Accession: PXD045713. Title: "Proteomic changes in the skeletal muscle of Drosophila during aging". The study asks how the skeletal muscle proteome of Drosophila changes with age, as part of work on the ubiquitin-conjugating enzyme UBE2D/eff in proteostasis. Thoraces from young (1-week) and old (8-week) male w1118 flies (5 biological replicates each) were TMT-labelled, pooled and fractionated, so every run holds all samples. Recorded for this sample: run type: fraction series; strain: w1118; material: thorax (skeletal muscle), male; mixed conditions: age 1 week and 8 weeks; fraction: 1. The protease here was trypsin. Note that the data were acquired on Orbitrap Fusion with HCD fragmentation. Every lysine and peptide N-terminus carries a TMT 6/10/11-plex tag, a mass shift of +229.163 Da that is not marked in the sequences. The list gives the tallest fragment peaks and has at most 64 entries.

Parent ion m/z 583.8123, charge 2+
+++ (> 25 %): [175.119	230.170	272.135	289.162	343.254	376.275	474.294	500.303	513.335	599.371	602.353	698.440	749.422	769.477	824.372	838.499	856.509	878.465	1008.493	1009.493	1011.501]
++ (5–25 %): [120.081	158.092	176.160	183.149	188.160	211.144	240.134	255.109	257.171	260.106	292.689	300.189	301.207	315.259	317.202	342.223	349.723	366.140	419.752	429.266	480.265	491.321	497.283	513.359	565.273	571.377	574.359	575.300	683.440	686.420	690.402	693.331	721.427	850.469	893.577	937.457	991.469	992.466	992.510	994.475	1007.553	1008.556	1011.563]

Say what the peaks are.
y1 (175.119) | y2 (289.162) | y4 (565.273) | y5 (693.331) | y6 (824.372) | b1 (343.254) | b2 (474.294) | b3 (602.353) | b4 (749.422) | b5 (878.465) | b6 (992.510) | y1-NH3 (158.092) | y2-NH3 (272.135) | a1 (315.259) | a3 (574.359) | a4 (721.427) | a5 (850.469) | precursor-NH3^2 (575.300) | Imm-F (120.081) | tag ion (230.170)

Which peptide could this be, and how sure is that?
LMQFENR
Assignment confidence: confident, 99%
Not ruled out: nothing close

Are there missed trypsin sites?
The peptide contains none.

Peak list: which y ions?
y1, y2, y4, y5 and y6.

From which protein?
Galactose mutarotase (CG32444-RA, B5RJN5), residues 259 to 265 (shared; other genes: 1).